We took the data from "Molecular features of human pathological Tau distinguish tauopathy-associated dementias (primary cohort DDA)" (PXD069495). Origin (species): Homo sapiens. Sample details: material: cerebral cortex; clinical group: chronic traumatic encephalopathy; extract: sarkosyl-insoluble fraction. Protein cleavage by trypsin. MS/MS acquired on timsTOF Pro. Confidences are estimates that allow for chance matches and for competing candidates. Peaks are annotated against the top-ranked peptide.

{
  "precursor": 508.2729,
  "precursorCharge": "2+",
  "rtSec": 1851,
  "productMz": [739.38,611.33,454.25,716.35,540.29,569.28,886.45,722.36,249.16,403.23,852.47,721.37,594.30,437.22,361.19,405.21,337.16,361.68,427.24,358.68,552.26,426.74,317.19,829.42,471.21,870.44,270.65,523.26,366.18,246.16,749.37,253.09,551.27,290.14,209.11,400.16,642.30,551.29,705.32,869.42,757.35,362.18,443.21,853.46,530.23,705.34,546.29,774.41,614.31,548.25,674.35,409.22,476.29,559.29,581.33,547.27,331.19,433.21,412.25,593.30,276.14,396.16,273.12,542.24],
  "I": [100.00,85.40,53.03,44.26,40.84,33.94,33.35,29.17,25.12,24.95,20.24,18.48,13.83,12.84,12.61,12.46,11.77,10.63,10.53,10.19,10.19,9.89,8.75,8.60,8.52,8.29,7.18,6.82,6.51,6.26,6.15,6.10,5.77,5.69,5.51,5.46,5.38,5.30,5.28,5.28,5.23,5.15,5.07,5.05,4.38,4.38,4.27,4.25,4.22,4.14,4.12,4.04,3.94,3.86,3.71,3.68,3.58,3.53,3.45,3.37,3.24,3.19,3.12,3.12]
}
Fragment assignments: 739.38 [y6+], 611.33 [y5+], 540.29 [y4+], 722.36 [y6-NH3+], 249.16 [a2+], 403.23 [y3+], 852.47 [y7+], 721.37 [y6-H2O+], 594.30 [y5-NH3+], 361.19 [y6-H2O++], 405.21 [b3+], 337.16 [internal QAH], 361.68 [y6-NH3++], 427.24 [y7++ isotope], 426.74 [y7++], 270.65 [y4++], 523.26 [y4-NH3+], 366.18 [internal HID], 209.11 [internal AH], 273.12 [y2-NH3+]
Hits:
* YIQAHIDR, confident, 99%
Formula: C45H70N14O13
Precursor error: +6.5 ppm
Backbone bonds with an ion: 5 of 7
Protein: Protein kinase C beta type (PRKCB, P05771)
Protein positions: 163-170
Precursor neutral mass: 1014.531 Da
Specificity: one end was not made by the enzyme
Order not shown by the fragments: I6-R8